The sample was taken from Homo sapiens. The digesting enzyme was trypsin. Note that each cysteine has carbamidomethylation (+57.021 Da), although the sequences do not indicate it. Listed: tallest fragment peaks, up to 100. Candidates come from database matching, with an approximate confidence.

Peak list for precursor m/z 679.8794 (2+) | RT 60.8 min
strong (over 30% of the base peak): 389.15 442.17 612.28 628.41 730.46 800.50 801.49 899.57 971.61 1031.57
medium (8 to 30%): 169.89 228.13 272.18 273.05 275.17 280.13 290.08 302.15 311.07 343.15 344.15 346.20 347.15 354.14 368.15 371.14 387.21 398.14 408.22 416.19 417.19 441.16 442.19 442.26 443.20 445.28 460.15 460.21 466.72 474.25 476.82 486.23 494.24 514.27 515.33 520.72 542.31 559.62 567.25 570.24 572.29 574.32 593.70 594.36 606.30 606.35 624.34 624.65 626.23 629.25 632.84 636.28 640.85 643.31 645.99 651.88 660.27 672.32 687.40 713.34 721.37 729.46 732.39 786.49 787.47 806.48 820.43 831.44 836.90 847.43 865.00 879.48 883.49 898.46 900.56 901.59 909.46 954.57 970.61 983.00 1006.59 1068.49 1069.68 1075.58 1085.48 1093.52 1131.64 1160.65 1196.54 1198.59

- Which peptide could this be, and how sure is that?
  ECVAVATLNLLR [confident, 99%]

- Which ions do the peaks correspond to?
  515.33 = y4 | 628.41 = y5 | 729.46 = y6 | 800.50 = y7 | 899.57 = y8 | 970.61 = y9 | 1069.68 = y10 | 290.08 = b2 | 389.15 = b3 | 606.35 = y11-H2O++ | 371.14 = b3-H2O | 442.17 = b4-H2O | 612.28 = b6-H2O | 713.34 = b7-H2O

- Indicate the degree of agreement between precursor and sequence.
  Using the theoretical m/z of 679.8767, one obtains an error of +4.0 ppm.

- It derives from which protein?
  E3 ubiquitin-protein ligase HERC2 (HERC2, O95714), residues 826 to 837.